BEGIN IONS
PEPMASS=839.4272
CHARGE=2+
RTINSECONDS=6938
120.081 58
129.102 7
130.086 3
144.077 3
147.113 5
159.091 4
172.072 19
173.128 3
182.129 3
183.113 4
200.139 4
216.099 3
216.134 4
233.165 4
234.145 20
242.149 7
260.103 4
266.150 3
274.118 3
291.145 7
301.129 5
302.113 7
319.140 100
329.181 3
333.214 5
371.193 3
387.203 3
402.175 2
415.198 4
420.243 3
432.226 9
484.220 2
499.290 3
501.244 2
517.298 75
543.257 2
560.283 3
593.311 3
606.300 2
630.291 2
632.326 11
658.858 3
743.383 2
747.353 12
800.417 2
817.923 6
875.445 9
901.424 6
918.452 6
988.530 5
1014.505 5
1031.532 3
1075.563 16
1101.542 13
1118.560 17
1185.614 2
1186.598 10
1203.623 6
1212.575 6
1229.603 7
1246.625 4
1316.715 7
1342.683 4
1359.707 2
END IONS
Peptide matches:
#1 NGFIQSLK[Carbamyl]DDPSVSK (good, 90%)
Mods: carbamylation on K8
Molecular formula: C72H116N20O26
Precursor mass error: +1.7 ppm
Intensity explained: 79%
Protein: Immunoglobulin G-binding protein A (spa, P38507)
Order not fixed by the main ion series: N1-G2
Assignments: {"imm(F)": 120.081, "y1-H2O": 129.102, "y1-NH3": 130.086, "a2": 144.077, "y1": 147.113, "b2": 172.072, "internal QS": 216.099, "y2-H2O": 216.134, "y2": 234.145, "internal IQ": 242.149, "a3": 291.145, "b3-H2O": 301.129, "b3-NH3": 302.113, "b3": 319.140, "internal IQS": 329.181, "y3": 333.214, "internal PSVS": 371.193, "b4-NH3": 415.198, "y4": 420.243, "b4": 432.226, "y5-H2O": 499.290, "y5": 517.298, "b5-NH3": 543.257, "b5": 560.283, "b6-NH3": 630.291, "y6": 632.326, "y7": 747.353, "y8-NH3": 901.424, "y8": 918.452, "y9-NH3": 1014.505, "y9": 1031.532, "y10-NH3": 1101.542, "y10": 1118.560, "y11-NH3": 1229.603, "y11": 1246.625, "y12-NH3": 1342.683, "y12": 1359.707}

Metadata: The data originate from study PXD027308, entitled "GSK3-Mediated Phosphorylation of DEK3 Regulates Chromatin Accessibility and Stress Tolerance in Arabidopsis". Species of origin: Arabidopsis thaliana. Conditions of this sample: material: seedling nuclei; time: 10 days old; genotype: DEK3 T313D-GFP (phospho-mimic); treatment: GFP immunoprecipitation; extract: anti-GFP pull-down of cross-linked nuclear extract. Proteins were digested with trypsin. MS/MS on Q Exactive, fragmentation by HCD.